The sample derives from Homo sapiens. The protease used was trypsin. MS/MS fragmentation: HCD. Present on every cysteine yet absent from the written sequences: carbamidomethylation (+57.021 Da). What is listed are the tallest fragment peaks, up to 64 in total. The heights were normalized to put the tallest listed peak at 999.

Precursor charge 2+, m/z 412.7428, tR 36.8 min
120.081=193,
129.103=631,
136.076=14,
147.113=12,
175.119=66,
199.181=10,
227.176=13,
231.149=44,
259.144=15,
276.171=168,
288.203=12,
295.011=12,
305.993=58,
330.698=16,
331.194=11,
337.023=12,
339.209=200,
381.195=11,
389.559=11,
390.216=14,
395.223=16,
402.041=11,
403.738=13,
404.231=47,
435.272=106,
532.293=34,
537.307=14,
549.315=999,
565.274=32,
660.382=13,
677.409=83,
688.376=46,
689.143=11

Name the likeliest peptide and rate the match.
FKNFLR (99%)

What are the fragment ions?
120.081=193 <immonium F>,
129.103=631 <?>,
136.076=14 <?>,
147.113=12 <?>,
175.119=66 <y1+>,
199.181=10 <?>,
227.176=13 <?>,
231.149=44 <?>,
259.144=15 <b2-NH3+>,
276.171=168 <b2+>,
288.203=12 <y2+>,
295.011=12 <?>,
305.993=58 <?>,
330.698=16 <y5-NH3++>,
331.194=11 <?>,
337.023=12 <?>,
339.209=200 <y5++>,
381.195=11 <?>,
389.559=11 <?>,
390.216=14 <b3+>,
395.223=16 <?>,
402.041=11 <?>,
403.738=13 <parent-H2O++>,
404.231=47 <parent-NH3++>,
435.272=106 <y3+>,
532.293=34 <y4-NH3+>,
537.307=14 <?>,
549.315=999 <y4+>,
565.274=32 <?>,
660.382=13 <y5-NH3+>,
677.409=83 <y5+>,
688.376=46 <?>,
689.143=11 <?>